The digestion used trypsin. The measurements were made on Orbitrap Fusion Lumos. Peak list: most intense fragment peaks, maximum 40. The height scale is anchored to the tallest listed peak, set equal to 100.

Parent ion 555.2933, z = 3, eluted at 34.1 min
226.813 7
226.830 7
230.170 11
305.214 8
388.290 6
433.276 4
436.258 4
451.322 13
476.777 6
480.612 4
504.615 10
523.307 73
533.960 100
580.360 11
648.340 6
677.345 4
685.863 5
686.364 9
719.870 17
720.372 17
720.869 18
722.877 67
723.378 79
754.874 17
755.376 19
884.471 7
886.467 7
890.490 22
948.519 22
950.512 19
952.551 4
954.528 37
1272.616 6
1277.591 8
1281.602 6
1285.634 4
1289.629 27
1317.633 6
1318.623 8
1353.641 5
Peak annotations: 451.322 = y1 +K[TMTpro] | 580.360 = y2 +E | 952.551 = y5 +SER | 476.777 = y5^2 | 436.258 = b1 +[TMTpro]-M | 648.340 = b3-CH4SO | 533.960 = p-CH4SO^3 | 305.214 = cleaved tag
Assignment: [TMTpro]-MM[Oxidation]ESEREK[TMTpro]
Probability: 85%
Other candidates: [TMTpro]-M[Oxidation]MESEREK[TMTpro] - 5%
Localization is not certain.
Modifications: a TMTpro tag on the N-terminus, oxidation on M2 and a TMTpro tag on K8
Elemental formula: C56[13C]14H120N14[15N]4O23S2
Matched intensity: 22%
Backbone bonds with an ion: 4 of 7
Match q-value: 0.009
Neutral mass: 1662.858 Da